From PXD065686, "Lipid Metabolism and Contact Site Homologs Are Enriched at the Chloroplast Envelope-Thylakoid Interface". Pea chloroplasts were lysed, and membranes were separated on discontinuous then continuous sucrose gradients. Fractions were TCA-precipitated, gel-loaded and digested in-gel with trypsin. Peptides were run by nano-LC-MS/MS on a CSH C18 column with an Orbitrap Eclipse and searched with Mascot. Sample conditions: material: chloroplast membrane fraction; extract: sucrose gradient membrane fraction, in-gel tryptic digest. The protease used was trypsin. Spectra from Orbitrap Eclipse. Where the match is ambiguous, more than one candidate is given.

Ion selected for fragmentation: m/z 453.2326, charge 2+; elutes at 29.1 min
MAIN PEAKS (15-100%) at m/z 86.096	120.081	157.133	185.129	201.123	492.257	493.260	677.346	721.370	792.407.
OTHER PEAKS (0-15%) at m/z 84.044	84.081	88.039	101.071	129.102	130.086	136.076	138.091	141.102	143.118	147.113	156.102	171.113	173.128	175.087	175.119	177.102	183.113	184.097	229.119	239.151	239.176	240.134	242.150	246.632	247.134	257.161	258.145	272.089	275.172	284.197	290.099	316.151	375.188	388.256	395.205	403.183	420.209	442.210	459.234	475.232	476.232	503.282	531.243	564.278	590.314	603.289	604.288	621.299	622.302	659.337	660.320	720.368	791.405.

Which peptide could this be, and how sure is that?
DLSSDLQK (firm)

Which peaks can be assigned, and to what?
  201.12 a2
  677.35 y6
  86.10 immonium L/I
  229.12 b2
  290.10 int(SSD)
  258.15 y2-NH3
  590.31 y5
  275.17 y2
  129.10 y1-H2O
  84.08 immonium K-NH3
  388.26 y3
  403.18 b4
  257.16 y2-H2O
  147.11 y1
  375.19 a4
  503.28 y4
  272.09 int(SSD-H2O)
  130.09 y1-NH3
  84.04 immonium Q-NH3
  242.15 int(LQ)
  659.34 y6-H2O
  101.07 immonium Q
  316.15 b3
  660.32 y6-NH3
  88.04 a1
Likely co-fragmented peptide: LAVEPGYR [z=2] - y1 175.12, b2 185.13, b3 284.20, y3 395.21, y4 492.26, y5 621.30, y6 720.37, y7 791.41